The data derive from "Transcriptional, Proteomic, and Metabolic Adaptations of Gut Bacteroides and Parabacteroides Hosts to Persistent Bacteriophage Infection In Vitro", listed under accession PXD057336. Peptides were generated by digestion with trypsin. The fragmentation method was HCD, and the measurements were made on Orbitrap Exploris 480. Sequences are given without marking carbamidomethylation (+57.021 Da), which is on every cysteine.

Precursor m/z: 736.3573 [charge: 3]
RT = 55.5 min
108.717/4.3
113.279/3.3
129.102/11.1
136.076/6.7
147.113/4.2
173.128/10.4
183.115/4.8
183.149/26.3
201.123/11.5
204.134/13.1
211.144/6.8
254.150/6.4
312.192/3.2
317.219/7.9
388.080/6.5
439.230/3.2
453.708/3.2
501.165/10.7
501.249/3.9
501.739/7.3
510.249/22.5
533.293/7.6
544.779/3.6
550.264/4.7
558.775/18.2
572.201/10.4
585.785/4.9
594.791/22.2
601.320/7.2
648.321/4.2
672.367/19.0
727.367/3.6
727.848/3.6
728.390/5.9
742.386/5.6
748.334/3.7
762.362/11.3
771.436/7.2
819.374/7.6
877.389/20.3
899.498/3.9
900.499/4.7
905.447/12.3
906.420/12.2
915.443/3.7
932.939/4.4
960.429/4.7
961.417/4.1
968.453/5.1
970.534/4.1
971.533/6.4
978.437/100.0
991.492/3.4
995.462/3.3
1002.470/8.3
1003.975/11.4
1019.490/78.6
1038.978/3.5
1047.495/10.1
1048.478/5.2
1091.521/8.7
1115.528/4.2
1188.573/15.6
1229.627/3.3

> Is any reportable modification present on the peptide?
Nope.

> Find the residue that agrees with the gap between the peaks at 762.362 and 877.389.
The gap amounts to 115.027; the matching residue is aspartate (D) at residue mass 115.027.

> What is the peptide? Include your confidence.
- LSAAGRGEYNPITDNDSELGK	99%

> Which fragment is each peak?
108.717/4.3 ?
113.279/3.3 ?
129.102/11.1 y1-H2O
136.076/6.7 immonium Y
147.113/4.2 y1
173.128/10.4 a2
183.115/4.8 b2-H2O
183.149/26.3 internal PI-CO
201.123/11.5 b2
204.134/13.1 y2
211.144/6.8 internal PI
254.150/6.4 b3-H2O
312.192/3.2 internal PIT
317.219/7.9 y3
388.080/6.5 ?
439.230/3.2 ?
453.708/3.2 ?
501.165/10.7 ?
501.249/3.9 b10-H2O++
501.739/7.3 b10-NH3++
510.249/22.5 b10++
533.293/7.6 y5
544.779/3.6 ?
550.264/4.7 b11-NH3++
558.775/18.2 b11++
572.201/10.4 ?
585.785/4.9 y11-H2O++
594.791/22.2 y11++
601.320/7.2 ?
648.321/4.2 y6
672.367/19.0 ?
727.367/3.6 ?
727.848/3.6 ?
728.390/5.9 ?
742.386/5.6 b8
748.334/3.7 ?
762.362/11.3 y7
771.436/7.2 ?
819.374/7.6 ?
877.389/20.3 y8
899.498/3.9 ?
900.499/4.7 ?
905.447/12.3 b9
906.420/12.2 ?
915.443/3.7 ?
932.939/4.4 y17++
960.429/4.7 y9-H2O
961.417/4.1 y9-NH3
968.453/5.1 y18++
970.534/4.1 ?
971.533/6.4 ?
978.437/100.0 y9
991.492/3.4 a10
995.462/3.3 y19-NH3++
1002.470/8.3 b19++
1003.975/11.4 y19++
1019.490/78.6 b10
1038.978/3.5 y20-NH3++
1047.495/10.1 y20++
1048.478/5.2 ?
1091.521/8.7 y10
1115.528/4.2 ?
1188.573/15.6 y11
1229.627/3.3 b12

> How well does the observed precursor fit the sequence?
Calculated m/z 736.3573 implies an error of -0.1 ppm.

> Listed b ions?
b2, b8, b9, b10, b11, b12 and b19.